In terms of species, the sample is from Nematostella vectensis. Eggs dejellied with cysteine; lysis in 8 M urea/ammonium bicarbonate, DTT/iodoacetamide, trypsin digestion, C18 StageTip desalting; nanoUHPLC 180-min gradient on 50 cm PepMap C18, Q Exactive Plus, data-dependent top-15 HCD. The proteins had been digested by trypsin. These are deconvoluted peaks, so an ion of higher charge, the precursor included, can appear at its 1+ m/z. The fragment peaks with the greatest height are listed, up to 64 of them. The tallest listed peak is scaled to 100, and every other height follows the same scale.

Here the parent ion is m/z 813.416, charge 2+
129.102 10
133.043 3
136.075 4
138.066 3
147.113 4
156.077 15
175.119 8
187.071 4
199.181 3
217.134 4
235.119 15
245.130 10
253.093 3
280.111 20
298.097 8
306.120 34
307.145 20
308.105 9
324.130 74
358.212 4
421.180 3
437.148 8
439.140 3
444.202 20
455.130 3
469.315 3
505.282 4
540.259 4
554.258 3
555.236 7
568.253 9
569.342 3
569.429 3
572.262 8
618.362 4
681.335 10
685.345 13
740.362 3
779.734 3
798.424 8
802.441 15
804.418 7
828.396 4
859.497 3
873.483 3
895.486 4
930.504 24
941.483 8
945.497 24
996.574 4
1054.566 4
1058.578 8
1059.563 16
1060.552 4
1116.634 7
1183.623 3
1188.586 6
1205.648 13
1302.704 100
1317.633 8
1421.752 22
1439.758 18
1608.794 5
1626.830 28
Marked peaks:
  129.102 y1-H2O
  133.043 imm. C(cam)
  147.113 y1
  187.071 b2
  217.134 internal PF-CO
  235.119 internal HP
  245.130 internal PF
  253.093 internal DH
  298.097 internal HC[Carbamidomethyl]
  306.120 b3-H2O
  307.145 y2
  324.130 b3
  358.212 internal PFL
  421.180 b4
  444.202 y3
  505.282 internal PFLF
  540.259 a5
  555.236 y4-NH3
  568.253 b5
  572.262 y4
  618.362 internal PFLFL
  681.335 b6
  685.345 y5
  740.362 b12++
  798.424 y6
  804.418 prec-H2O++
  828.396 b7
  941.483 b8
  945.497 y7
  1054.566 b9
  1058.578 y8
  1205.648 y9
  1302.704 y10
  1439.758 y11
Rank 1: ADHPFLFLIQHC[Carbamidomethyl]K (0.99)
Chemical formula: C76H112N20O18S | Theoretical neutral mass: 1624.8184 Da | Matched intensity: 66% | Bond coverage: 11 of 12 | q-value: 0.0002 | Residues whose order the peaks leave open: A1-D2